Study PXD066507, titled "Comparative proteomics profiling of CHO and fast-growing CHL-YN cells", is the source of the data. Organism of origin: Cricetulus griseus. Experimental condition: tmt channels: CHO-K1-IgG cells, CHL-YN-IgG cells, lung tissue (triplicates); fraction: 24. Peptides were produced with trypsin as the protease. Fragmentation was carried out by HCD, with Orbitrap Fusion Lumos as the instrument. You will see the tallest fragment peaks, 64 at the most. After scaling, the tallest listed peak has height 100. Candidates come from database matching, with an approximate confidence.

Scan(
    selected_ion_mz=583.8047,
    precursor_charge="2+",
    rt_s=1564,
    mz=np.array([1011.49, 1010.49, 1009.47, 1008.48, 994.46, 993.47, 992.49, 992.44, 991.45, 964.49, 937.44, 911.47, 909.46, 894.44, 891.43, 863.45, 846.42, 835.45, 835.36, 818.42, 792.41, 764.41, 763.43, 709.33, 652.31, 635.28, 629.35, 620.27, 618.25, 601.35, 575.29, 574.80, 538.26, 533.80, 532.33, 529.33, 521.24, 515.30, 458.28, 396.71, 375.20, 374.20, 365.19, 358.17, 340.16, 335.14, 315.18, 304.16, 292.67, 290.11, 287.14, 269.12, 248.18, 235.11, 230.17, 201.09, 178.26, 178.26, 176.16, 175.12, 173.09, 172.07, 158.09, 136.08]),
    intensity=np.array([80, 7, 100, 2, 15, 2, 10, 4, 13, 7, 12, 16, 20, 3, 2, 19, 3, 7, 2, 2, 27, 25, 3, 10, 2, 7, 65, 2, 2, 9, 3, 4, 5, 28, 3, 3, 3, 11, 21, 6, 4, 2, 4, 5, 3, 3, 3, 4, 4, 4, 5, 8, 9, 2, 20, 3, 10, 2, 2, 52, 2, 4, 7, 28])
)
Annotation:
ion	m/z
Y immonium	136.08
y1-NH3	158.09
int. GN	172.07
int. AE-CO	173.09
y1	175.12
int. AE	201.09
tag ion	230.17
int. YA	235.11
y2-NH3	287.14
y2	304.16
int. GNY	335.14
y3-NH3	358.17
y3	375.20
b4 2+	396.71
b1	458.28
b2	515.30
y4-NH3	521.24
y4	538.26
p-H2O 2+	574.80
p-NH3 2+	575.29
a3	601.35
b3	629.35
y5-NH3	635.28
y5	652.31
y6	709.33
a4	764.41
b4	792.41
a5	835.45
b5-NH3	846.42
b5	863.45
a6	964.49
b6	992.49
Peptide candidates:
  (+229.16)-K(+100.02)GNYAER (90%)
Molecular formula: C47[13C]4H80N13[15N]O17 | Precursor error: +1.5 ppm | Explained intensity: 51% | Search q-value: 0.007 | Neutral mass: 1165.595 Da | Order not shown by the fragments: none